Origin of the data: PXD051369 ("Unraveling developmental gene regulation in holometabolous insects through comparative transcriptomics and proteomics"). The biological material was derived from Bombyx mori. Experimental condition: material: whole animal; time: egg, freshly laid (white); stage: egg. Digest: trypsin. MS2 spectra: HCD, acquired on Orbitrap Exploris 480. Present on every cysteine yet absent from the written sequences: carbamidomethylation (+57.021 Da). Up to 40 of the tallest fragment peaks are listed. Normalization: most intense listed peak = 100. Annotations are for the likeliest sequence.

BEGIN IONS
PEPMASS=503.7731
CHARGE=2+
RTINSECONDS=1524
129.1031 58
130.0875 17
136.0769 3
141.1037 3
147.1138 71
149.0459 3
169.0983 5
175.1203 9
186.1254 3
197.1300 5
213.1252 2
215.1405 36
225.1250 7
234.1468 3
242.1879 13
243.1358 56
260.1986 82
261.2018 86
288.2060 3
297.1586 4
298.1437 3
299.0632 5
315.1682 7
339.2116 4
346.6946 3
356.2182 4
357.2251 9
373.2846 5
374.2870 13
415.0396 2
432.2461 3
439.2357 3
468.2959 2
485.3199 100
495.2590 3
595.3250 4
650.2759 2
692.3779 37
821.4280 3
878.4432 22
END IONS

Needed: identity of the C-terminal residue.
R = arginine.

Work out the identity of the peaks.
[(136.0769, "imm Y"), (169.0983, "b2-NH3"), (175.1203, "y1"), (186.1254, "b2"), (297.1586, "b3-H2O"), (298.1437, "b3-NH3"), (315.1682, "b3"), (346.6946, "y6²⁺"), (439.2357, "y3"), (495.2590, "p-NH3²⁺"), (595.3250, "y5"), (692.3779, "y6"), (821.4280, "y7"), (878.4432, "y8")]

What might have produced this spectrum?
KGEPGVYTR
Confidence: near certain

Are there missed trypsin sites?
1; cleavage was missed after K1.

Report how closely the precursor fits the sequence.
With a calculated m/z of 503.7694, the error comes to +7.2 ppm.

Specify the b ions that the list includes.
b2 and b3.

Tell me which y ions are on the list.
y1, y3, y5, y6, y7 and y8.